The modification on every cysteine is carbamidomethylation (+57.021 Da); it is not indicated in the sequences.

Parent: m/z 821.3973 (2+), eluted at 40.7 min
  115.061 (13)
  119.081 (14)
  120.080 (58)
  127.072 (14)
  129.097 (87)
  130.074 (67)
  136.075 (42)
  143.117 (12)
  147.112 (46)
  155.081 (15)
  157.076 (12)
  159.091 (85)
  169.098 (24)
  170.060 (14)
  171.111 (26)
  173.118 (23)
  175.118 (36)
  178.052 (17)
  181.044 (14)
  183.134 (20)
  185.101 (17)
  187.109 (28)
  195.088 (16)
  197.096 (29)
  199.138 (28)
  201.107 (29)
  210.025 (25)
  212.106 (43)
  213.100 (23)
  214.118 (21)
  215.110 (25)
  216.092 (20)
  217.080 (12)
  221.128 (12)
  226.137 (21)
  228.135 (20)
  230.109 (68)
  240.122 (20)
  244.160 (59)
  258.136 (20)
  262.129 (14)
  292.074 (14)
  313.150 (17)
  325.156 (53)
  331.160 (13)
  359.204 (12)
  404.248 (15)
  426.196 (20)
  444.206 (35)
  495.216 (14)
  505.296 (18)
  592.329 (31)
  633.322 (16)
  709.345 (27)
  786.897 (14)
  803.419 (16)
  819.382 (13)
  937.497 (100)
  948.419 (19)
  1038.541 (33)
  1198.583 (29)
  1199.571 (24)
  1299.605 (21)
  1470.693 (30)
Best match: (ac)-ATQTCTPTFSTGSIK [0.99]
Chemical formula: C69H112N18O26S
Precursor error: +5.1 ppm
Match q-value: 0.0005
Neutral mass: 1640.780 Da
Residues the ladder does not order: A1-Q3, P7-F9, G12-I14
Annotated peaks:
120.08  imm. F
147.11  y1
187.11  a2
313.15  int(TQT-H2O)
331.16  int(TQT)
404.25  y4
426.20  b4-H2O
444.21  b4
505.30  y5
592.33  y6
937.50  y9
1038.54  y10
1198.58  y11
1299.61  y12

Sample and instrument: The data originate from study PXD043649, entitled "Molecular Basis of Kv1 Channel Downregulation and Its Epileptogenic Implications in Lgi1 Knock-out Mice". The sample was sourced from Mus musculus. The protease used was trypsin. MS/MS acquired on Q Exactive.